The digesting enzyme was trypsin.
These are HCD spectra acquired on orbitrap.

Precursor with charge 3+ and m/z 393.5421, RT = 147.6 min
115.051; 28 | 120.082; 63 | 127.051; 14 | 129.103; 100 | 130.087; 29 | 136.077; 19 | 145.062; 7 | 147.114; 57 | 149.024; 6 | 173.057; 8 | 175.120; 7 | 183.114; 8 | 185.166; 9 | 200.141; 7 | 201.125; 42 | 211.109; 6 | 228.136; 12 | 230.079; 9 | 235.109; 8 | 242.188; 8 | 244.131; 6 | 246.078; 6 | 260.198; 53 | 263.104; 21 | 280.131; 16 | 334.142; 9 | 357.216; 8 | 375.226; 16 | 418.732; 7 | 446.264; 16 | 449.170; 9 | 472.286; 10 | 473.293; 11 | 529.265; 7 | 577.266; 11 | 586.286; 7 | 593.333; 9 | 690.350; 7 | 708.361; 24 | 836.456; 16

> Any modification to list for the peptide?
No, none to report.

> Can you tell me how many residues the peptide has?
Peptide length = 11 residues.

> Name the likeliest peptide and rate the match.
GGDIKDFADLK
Confidence: 99%
Next best: nothing close

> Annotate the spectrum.
  129.103 y1-H2O
  120.082 immonium F
  147.114 y1
  260.198 y2
  130.087 y1-NH3
  115.051 b2
  708.361 y6
  263.104 DF internal
  375.226 y3
  446.264 y4
  836.456 y7
  593.333 y5
  449.170 DFAD internal
  230.079 b3
  334.142 DFA internal
  235.109 DF-CO internal
  242.188 y2-H2O
  173.057 GD internal
  357.216 y3-H2O
  145.062 GD-CO internal
  690.350 y6-H2O
  586.286 b6
  418.732 y7++
  244.131 KD internal

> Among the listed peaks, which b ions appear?
b2, b3 and b6.